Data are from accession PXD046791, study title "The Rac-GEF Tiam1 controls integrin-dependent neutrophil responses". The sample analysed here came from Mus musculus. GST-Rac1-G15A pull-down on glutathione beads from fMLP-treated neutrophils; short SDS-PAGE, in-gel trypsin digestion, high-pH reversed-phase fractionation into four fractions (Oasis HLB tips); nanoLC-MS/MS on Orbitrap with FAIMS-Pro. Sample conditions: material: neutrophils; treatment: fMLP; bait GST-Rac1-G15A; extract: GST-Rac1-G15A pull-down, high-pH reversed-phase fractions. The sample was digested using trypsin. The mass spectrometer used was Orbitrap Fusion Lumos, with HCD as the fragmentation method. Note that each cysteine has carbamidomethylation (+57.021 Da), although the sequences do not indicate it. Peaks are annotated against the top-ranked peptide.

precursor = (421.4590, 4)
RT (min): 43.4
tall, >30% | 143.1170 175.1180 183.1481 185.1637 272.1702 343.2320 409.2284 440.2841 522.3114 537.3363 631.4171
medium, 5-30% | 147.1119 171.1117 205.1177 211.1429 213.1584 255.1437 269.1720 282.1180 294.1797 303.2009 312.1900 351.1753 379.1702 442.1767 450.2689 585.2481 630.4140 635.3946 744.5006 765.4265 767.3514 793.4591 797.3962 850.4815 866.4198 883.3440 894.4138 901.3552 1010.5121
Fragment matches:
ion	m/z
y1	175.1180
y2	272.1702
y3	409.2284
y3++	205.1177
y4	522.3114
y5	635.3946
y7	793.4591
y8	850.4815
y9	1010.5121
y2-NH3	255.1437
internal GSH	282.1180
internal PGSH	379.1702
Possible sequences:
1. FPGSHFCGGTLIHPR: confident
PTMs: only the fixed ones
Elemental formula: C76H111N23O19S
Theoretical neutral mass: 1681.8147 Da
Mass error: -4.6 ppm
Bond coverage: 8 of 14
Species: Mus musculus